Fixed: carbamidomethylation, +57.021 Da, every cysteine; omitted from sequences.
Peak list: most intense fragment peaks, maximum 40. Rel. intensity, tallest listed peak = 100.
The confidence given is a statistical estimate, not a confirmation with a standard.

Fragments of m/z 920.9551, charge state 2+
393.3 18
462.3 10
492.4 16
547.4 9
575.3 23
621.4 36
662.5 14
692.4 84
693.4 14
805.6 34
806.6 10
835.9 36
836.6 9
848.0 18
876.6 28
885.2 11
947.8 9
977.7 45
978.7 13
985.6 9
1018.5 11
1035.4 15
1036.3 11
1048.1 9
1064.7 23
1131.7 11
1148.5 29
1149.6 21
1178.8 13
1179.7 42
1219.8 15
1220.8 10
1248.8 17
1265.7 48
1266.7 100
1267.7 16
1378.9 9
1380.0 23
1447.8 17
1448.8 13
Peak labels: 1266.7 y12+; 692.4 y6+; 977.7 y9+; 1179.7 y11+; 835.9 y15++; 621.4 y5+; 805.6 y7+; 876.6 y8+; 575.3 b5+; 1064.7 y10+; 1149.6 b11+; 393.3 y3+; 1248.8 y12-H2O+; 1267.7 y12+ M+1; 492.4 y4+; 693.4 y6+ M+1; 662.5 b6+; 978.7 y9+ M+1; 1018.5 b10-H2O+; 462.3 b4+; 806.6 y7+ M+1; 547.4 a5+
ID: AVCMISN[Deamidated]STAIAEVFAR - 0.95
Calculated monoisotopic mass: 1839.8859 Da; Error: +5.3 ppm; Matched intensity: 69%; Bond coverage: 12 of 16; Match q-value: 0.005; Measured neutral mass: 1839.896 Da

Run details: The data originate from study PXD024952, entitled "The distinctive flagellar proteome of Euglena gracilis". The sample analysed here came from Euglena gracilis. Conditions of this sample: strain: Z1; medium: Hutner's medium; material: flagellar fraction. Peptides were generated by digestion with trypsin. MS instrument: LTQ Orbitrap Velos | fragmentation: CID. Expect fragment mass errors of up to 0.5 m/z.